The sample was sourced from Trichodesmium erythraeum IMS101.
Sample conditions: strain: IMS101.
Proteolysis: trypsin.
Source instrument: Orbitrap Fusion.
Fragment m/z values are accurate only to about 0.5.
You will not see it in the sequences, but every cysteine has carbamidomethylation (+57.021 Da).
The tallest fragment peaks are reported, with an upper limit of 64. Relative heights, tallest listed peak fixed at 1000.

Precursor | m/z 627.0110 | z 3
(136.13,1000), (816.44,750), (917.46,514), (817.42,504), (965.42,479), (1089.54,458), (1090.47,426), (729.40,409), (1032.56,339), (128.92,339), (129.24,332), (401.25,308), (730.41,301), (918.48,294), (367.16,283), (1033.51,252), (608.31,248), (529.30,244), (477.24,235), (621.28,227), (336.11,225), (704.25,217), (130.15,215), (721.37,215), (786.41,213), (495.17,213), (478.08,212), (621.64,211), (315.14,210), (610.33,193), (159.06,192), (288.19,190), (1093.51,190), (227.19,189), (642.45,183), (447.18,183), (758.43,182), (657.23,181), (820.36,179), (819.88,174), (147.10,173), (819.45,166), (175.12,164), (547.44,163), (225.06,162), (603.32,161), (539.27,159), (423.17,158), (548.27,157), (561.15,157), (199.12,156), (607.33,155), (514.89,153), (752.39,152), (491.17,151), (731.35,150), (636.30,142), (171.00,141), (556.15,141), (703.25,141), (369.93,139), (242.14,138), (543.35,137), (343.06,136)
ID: KLNTESIKDEIIQGYK - very high
Mods: none; Molecular formula: C83H139N21O28; Precursor mass error: +0.7 ppm; Matched intensity: 27%; Bond coverage: 8 of 15; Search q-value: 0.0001
What each peak is:
m/z 136.13: Imm-Y
m/z 147.10: y1
m/z 242.14: b2
m/z 367.16: y3
m/z 477.24: y4-H2O
m/z 495.17: y4
m/z 547.44: y9²⁺
m/z 608.31: y5
m/z 621.28: p-H2O³⁺
m/z 636.30: b11²⁺
m/z 721.37: y6
m/z 758.43: a7
m/z 786.41: b7
m/z 819.88: y14²⁺
m/z 965.42: y8
m/z 1093.51: y9